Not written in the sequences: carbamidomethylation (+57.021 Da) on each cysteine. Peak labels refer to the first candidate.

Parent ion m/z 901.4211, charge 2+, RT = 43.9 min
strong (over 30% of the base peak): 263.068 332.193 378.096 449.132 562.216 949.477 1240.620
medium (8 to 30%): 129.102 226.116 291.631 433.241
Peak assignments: y3 +ANK (332.19), y4 +T (433.24), y10 (949.48), y12 +YQ (1240.62), b2 +DM[Oxidation] (263.07), b3 +D (378.10), b4 +A (449.13), b5 +L (562.22), y1-18 (129.10)
ID: DM[Oxidation]DALYQSSGTALTANK
Estimated confidence: 90%
Formula: C74H120N20O30S
Bonds covered: 7 of 16
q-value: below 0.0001
Neutral mass: 1800.828 Da
Order not shown by the fragments: D1-M2, Y6-Q7, S8-L13, A15-K17

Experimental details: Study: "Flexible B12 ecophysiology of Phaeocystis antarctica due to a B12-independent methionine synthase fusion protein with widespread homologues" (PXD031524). The sample comes from Phaeocystis antarctica. The protease used was trypsin. Spectra were acquired on Q Exactive.